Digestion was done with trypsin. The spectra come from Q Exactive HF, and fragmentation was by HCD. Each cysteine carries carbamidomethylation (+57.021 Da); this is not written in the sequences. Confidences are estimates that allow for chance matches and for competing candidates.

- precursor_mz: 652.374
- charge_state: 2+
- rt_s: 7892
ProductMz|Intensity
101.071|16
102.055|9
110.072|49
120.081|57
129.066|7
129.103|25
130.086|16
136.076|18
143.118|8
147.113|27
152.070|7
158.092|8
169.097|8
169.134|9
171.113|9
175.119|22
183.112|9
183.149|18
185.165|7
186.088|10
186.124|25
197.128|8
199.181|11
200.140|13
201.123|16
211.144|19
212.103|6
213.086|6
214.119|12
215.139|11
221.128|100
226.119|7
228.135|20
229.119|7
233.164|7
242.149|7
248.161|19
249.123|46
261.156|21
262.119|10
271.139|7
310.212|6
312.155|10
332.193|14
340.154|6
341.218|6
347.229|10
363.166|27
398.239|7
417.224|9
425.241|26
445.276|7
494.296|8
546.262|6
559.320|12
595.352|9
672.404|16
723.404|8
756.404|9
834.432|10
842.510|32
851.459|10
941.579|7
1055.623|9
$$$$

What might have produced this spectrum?
* TFNVGIINLANK (prob. 99%)

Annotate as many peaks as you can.
221.128 = a2, 120.081 = F immonium, 249.123 = b2, 842.510 = y8, 147.113 = y1, 363.166 = b3, 129.103 = y1-H2O, 261.156 = y2, 672.404 = y6, 130.086 = y1-NH3, 332.193 = y3, 559.320 = y5, 1055.623 = y10, 445.276 = y4, 271.139 = internal NVG, 398.239 = internal GIIN, 941.579 = y9, 341.218 = internal IIN